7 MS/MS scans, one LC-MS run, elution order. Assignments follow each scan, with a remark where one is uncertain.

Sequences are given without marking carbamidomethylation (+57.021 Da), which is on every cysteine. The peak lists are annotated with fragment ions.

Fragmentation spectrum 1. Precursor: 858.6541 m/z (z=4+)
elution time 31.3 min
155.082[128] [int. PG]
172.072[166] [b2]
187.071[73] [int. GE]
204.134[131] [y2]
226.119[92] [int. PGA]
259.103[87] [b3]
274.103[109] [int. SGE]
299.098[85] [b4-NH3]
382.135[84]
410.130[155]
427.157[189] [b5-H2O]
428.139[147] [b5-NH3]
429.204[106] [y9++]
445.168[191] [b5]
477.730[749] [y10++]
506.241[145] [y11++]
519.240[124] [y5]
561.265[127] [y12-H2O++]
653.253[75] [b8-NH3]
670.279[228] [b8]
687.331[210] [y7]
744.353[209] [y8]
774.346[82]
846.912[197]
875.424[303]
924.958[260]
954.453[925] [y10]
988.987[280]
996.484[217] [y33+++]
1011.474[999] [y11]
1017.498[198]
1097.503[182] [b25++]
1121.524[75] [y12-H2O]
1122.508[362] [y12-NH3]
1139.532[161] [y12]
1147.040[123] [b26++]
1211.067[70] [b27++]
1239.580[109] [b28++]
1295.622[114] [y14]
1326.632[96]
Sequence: GNSGEPGAP[+15.9949]GSKGDTGAKGEP[+15.9949]GPVGVQGPP[+15.9949]GPAGEEGK
ID confidence: outside chance, 20%
Other possibilities: GNSGEPGAPGSKGDTGAKGEP[+15.9949]GP[+15.9949]VGVQGPP[+15.9949]GPAGEEGK, outside chance, 5%
Same sequence; the site is what is uncertain.

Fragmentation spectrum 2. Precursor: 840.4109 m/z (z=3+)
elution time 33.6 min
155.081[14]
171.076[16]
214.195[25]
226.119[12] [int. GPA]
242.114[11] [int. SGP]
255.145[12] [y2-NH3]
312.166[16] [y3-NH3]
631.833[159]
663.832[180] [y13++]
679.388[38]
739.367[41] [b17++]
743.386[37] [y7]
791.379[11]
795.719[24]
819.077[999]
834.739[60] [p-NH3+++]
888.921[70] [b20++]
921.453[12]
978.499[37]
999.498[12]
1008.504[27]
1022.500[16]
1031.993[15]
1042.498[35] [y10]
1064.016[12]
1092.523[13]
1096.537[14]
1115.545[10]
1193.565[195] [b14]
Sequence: GASGPAGVRGPNGDAGRP[+15.9949]GEP[+15.9949]GLMGPR
ID confidence: outside chance, 25%
Other possibilities: GASGPAGVRGPNGDAGRP[+15.9949]GEPGLM[+15.9949]GPR, outside chance, 15%
Same sequence; the site is what is uncertain.

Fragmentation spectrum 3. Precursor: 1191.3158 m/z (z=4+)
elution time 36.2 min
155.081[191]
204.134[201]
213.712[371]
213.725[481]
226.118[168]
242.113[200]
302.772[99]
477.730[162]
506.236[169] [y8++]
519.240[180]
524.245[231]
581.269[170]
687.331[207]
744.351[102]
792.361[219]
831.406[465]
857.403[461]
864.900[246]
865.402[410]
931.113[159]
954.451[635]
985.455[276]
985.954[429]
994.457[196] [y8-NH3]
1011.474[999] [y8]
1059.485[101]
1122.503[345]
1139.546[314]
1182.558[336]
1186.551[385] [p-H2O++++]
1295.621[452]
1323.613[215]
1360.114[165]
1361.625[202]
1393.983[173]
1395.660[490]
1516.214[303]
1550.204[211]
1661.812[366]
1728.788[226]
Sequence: YWPQEAGEYAVHVLCNSEDIRLSPFM[+15.9949]ADIRDAPQDFHPDR isolated at M+1
ID confidence: outside chance, 25%
Other possibilities: YWP[+15.9949]QEAGEYAVHVLCNSEDIRLSPFMADIRDAPQDFHPDR isolated at M+1, outside chance, 10%; YWPQEAGEYAVHVLCNSEDIRLSP[+15.9949]FMADIRDAPQDFHPDR isolated at M+1, outside chance, 10%; YW[+15.9949]PQEAGEYAVHVLCNSEDIRLSPFMADIRDAPQDFHPDR isolated at M+1, outside chance, 5%
Same sequence; the site is what is uncertain.

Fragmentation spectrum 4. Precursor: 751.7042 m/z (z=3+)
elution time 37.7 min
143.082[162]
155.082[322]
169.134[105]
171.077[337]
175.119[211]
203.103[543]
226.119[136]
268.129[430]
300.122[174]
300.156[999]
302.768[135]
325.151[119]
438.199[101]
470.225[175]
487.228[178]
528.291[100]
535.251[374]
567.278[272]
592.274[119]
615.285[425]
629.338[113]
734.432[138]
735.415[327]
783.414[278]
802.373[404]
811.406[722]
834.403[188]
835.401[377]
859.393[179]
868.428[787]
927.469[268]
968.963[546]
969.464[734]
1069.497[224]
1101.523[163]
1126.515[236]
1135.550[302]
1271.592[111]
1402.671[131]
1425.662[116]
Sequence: no reliable match

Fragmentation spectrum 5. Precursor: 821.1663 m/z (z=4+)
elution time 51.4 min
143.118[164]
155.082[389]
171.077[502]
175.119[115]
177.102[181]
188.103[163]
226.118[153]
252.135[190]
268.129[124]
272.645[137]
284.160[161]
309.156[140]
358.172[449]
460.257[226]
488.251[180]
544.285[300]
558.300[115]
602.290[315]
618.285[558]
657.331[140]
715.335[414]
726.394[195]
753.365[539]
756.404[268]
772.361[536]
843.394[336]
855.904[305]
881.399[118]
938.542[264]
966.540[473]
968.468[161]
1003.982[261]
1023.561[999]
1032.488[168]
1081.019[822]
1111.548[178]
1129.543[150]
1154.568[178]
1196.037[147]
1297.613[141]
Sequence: unidentified

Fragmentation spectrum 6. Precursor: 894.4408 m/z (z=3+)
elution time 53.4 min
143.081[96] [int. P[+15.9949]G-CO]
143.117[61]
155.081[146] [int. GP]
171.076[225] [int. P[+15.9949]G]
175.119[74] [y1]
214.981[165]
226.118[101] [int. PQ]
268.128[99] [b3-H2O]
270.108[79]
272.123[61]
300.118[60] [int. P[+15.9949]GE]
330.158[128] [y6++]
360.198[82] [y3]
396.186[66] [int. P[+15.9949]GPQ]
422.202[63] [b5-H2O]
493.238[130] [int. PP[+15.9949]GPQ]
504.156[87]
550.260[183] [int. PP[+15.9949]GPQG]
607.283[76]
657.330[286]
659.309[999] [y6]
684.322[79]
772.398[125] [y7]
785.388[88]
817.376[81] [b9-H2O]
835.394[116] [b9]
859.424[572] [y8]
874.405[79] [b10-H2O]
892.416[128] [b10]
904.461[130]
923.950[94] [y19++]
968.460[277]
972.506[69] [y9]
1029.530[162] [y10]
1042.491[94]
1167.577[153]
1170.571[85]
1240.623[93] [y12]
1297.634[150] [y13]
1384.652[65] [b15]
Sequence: GDIGPP[+15.9949]GPQGPP[+15.9949]GPQGPNGLSIP[+15.9949]GEQGR
ID confidence: outside chance, 30%

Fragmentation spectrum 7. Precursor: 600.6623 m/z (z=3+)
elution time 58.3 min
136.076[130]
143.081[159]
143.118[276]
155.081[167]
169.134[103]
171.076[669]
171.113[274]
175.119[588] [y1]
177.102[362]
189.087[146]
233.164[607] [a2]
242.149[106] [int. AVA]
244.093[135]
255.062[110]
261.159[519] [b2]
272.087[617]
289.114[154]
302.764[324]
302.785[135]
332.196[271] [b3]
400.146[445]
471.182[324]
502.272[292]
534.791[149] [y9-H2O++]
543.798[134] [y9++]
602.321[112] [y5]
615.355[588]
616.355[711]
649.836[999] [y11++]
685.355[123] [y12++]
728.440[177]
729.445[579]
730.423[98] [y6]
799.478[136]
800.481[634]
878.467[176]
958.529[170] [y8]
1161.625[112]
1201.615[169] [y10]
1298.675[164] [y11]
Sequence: LFAVAPN[+0.9840]QN[+0.9840]LKEQGLR
ID confidence: probable, 85%
Other possibilities: LFAVAPNQ[+0.9840]N[+0.9840]LKEQGLR, outside chance, 5%
Same sequence; the site is what is uncertain.
Calculated monoisotopic mass: 1798.9577 Da
Precursor error: +4.1 ppm

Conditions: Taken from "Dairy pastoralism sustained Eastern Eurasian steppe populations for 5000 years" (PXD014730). Derived from Homo sapiens. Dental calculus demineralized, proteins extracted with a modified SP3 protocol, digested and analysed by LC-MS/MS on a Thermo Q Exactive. The sample: material: dental calculus; extract: demineralized, SP3 protein extraction. For digestion, trypsin was used. MS used: Q Exactive.